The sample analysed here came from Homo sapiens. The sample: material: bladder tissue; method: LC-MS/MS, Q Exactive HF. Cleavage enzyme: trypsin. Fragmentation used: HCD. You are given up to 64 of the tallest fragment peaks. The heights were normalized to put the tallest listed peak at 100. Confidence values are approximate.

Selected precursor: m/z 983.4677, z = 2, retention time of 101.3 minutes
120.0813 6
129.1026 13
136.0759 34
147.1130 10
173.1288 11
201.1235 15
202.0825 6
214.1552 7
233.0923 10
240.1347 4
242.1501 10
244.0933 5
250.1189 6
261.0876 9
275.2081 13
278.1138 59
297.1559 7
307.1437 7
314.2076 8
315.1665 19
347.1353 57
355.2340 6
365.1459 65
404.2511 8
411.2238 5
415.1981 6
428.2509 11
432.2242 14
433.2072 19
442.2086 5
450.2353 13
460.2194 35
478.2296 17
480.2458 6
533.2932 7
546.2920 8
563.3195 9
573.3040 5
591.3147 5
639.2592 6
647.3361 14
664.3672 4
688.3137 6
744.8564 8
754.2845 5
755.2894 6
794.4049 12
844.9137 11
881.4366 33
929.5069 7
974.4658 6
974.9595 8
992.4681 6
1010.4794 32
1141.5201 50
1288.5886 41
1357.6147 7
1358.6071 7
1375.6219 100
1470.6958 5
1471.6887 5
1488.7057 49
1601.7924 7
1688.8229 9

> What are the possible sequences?
YNSLLSFMESFNEEKK
Posterior probability: 99%

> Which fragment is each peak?
imm F 120.0813; y1-H2O 129.1026; imm Y 136.0759; y1 147.1130; internal-SL-CO 173.1288; internal-SL 201.1235; internal-NS 202.0825; internal-NE 244.0933; a2 250.1189; b2-NH3 261.0876; y2 275.2081; b2 278.1138; internal-NSL-H2O 297.1559; internal-SLL 314.2076; internal-NSL 315.1665; b3-H2O 347.1353; b3 365.1459; y3 404.2511; internal-NSLL 428.2509; a4 450.2353; b4-H2O 460.2194; b4 478.2296; y4 533.2932; a5 563.3195; b5-H2O 573.3040; b5 591.3147; y5 647.3361; y11 2+ 688.3137; y12 2+ 744.8564; y6 794.4049; y14 2+ 844.9137; y7 881.4366; precursor-H2O 2+ 974.4658; precursor-NH3 2+ 974.9595; y8-H2O 992.4681; y8 1010.4794; y9 1141.5201; y10 1288.5886; y11-H2O 1357.6147; y11-H2O 13C 1358.6071; y11 1375.6219; y12-H2O 1470.6958; y12-NH3 1471.6887; y12 1488.7057; y13 1601.7924; y14 1688.8229